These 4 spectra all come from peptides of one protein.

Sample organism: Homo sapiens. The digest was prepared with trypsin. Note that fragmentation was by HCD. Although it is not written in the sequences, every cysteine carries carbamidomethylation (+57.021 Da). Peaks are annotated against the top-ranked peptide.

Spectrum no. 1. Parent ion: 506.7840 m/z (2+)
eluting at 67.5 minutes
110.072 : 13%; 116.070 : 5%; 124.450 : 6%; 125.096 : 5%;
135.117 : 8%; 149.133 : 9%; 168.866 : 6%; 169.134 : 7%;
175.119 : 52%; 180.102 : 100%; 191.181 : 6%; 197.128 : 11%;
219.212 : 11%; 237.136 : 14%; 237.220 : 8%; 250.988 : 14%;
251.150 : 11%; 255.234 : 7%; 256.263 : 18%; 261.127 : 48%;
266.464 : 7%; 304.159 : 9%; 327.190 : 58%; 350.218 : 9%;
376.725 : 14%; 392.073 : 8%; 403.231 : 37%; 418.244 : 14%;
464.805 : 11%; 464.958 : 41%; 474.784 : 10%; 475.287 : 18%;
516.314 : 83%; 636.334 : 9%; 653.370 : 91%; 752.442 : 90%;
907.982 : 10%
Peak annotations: 175.119 y1 +R, 304.159 y2 +E, 403.231 y3 +V, 516.314 y4 +L, 653.370 y5 +H, 327.190 y5++, 752.442 y6 +V, 376.725 y6++, 261.127 b2 +LM[Oxidation], 197.128 b2-CH4SO, 474.784 precursor-CH4SO++, 237.136 internal-VH, 251.150 internal-HL, 350.218 internal-VHL, 110.072 H immonium
ID: LM[Oxidation]VHLVER [0.99]

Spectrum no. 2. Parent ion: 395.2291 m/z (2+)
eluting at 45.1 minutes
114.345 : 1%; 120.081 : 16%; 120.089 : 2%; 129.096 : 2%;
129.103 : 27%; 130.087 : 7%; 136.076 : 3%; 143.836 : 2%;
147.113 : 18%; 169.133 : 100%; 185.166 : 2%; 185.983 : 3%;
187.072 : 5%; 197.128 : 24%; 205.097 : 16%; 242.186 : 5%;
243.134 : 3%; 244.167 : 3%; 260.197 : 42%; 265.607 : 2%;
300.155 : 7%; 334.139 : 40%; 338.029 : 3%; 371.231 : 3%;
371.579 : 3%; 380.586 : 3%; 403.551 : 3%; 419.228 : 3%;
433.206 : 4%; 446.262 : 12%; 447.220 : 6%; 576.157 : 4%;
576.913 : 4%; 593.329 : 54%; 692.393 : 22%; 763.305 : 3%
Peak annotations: 147.113 y1 +K, 260.197 y2 +L, 446.262 y4 +GE, 593.329 y5 +F, 692.393 y6 +V, 197.128 b2 +PV, 129.103 y1-H2O, 130.087 y1-NH3, 242.186 y2-H2O, 371.231 y3-H2O, 169.133 a2, 187.072 internal-GE, 205.097 internal-FG, 243.134 internal-EL, 300.155 internal-GEL, 334.139 internal-FGE, 433.206 internal-VFGE, 120.081 F immonium
ID: PVFGELK [0.99]

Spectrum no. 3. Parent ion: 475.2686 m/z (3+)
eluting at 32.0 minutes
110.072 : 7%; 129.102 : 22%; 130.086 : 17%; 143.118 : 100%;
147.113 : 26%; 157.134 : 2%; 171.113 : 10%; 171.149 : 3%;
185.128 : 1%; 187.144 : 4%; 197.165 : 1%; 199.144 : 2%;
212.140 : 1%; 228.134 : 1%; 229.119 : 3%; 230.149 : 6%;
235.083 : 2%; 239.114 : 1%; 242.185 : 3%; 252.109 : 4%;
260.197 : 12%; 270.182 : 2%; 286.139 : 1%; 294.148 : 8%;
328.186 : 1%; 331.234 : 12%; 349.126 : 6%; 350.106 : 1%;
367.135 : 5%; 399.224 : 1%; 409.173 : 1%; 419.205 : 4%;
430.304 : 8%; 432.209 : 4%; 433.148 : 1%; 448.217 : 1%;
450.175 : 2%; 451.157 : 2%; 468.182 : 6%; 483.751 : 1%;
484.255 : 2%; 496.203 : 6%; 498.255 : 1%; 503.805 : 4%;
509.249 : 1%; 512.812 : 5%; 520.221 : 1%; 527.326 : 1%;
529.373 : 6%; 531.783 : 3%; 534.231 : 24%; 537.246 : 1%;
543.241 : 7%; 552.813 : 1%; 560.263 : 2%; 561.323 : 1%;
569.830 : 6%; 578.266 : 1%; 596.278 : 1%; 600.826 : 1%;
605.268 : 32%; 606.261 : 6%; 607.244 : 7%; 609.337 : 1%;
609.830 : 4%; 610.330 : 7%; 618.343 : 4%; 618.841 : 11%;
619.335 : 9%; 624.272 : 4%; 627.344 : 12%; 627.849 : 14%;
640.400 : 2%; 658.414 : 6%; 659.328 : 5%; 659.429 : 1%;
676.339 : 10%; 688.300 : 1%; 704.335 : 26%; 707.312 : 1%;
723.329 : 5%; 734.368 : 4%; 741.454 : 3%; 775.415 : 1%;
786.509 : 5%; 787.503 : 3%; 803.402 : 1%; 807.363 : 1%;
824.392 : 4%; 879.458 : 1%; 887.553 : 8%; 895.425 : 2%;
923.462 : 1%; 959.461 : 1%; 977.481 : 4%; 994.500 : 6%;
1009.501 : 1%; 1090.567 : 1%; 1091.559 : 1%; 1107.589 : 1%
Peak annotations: 147.113 y1 +K, 260.197 y2 +I, 331.234 y3 +A, 430.304 y4 +V, 529.373 y5 +V, 658.414 y6 +E, 786.509 y7 +K, 887.553 y8 +T, 512.812 y9++ +H, 569.830 y10++ +N, 627.344 y11++ +D, 171.113 b2 +GI, 286.139 b3 +D, 537.246 b5 +NH, 895.425 b8 +TKE, 448.217 b8++, 994.500 b9 +V, 129.102 y1-H2O, 130.086 y1-NH3, 242.185 y2-H2O, 640.400 y6-H2O, 503.805 y9-H2O++, 561.323 y10-NH3++, 618.343 y11-H2O++, 618.841 y11-NH3++, 520.221 b5-NH3, 977.481 b9-NH3, 143.118 a2, 509.249 a5, 157.134 internal-AI-CO, 171.149 internal-VV-CO, 185.128 internal-AI, 199.144 internal-VV, 212.140 internal-TK-H2O, 229.119 internal-ID, 230.149 internal-TK, 239.114 internal-HT, 252.109 internal-NH, 270.182 internal-VVA, 328.186 internal-EVV, 367.135 internal-DNH, 399.224 internal-EVVA, 468.182 internal-DNHT, 110.072 H immonium, 627.849 y11++ isotope
ID: GIDNHTKEVVAIK [0.99]

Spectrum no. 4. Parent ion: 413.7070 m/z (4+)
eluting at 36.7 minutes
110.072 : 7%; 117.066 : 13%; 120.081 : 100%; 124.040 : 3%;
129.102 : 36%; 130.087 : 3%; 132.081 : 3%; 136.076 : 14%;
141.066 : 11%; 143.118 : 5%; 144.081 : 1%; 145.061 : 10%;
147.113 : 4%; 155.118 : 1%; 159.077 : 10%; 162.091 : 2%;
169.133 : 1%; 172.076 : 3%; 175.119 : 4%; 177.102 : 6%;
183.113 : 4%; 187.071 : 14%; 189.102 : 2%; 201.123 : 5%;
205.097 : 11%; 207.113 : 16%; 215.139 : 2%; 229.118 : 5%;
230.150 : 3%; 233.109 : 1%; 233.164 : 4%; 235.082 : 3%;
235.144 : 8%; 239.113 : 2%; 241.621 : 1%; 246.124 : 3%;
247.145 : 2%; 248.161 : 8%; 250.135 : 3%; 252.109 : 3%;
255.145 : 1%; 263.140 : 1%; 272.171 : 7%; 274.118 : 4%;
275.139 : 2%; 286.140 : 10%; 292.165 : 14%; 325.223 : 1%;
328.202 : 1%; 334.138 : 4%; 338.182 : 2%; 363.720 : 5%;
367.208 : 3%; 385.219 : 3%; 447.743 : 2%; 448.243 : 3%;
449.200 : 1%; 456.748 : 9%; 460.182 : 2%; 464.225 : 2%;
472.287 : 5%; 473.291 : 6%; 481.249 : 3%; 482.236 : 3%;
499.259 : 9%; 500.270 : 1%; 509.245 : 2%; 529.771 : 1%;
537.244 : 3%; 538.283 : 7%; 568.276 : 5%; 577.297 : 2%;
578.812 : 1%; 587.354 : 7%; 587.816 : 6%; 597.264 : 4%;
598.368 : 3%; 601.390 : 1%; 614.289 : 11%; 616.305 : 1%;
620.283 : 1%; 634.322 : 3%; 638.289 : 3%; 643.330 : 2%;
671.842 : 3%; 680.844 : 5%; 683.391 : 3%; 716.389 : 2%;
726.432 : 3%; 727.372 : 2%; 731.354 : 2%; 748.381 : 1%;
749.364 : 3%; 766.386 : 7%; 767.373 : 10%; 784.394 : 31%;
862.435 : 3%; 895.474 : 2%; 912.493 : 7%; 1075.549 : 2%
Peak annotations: 147.113 y1 +K, 248.161 y2 +T, 385.219 y3 +H, 499.259 y4 +N, 250.135 y4++, 614.289 y5 +D, 727.372 y6 +I, 784.394 y7 +G, 912.493 y8 +K, 456.748 y8++, 1075.549 y9 +Y, 538.283 y9++, 587.816 y10++ +V, 680.844 y12++ +GE, 145.061 b2 +GS, 129.102 y1-H2O, 130.087 y1-NH3, 230.150 y2-H2O, 367.208 y3-H2O, 481.249 y4-H2O, 482.236 y4-NH3, 241.621 y4-NH3++, 597.264 y5-NH3, 766.386 y7-H2O, 767.373 y7-NH3, 447.743 y8-H2O++, 529.771 y9-NH3++, 578.812 y10-H2O++, 643.330 y11-H2O++, 671.842 y12-H2O++, 274.118 b3-H2O, 460.182 b5-H2O, 568.276 b11-H2O++, 117.066 a2, 159.077 internal-GE-CO, 177.102 internal-FG-CO, 187.071 internal-GE, 201.123 internal-EV-CO, 205.097 internal-FG, 229.118 internal-EV, 235.144 internal-VY-CO, 239.113 internal-HT, 252.109 internal-NH, 263.140 internal-VY, 286.140 internal-GEV, 292.165 internal-YK, 334.138 internal-FGE, 449.200 internal-GEVY, 110.072 H immonium, 120.081 F immonium, 136.076 Y immonium
ID: GSFGEVYKGIDNHTK [0.99]

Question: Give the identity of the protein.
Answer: Serine/threonine-protein kinase 25 (STK25, O00506).

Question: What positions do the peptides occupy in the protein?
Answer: GSFGEVYKGIDNHTK (29-43), GIDNHTKEVVAIK (37-49), PVFGELK (364-370), LMVHLVER (404-411).

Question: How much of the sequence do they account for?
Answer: Covered: 36 of 426 residues = 8%.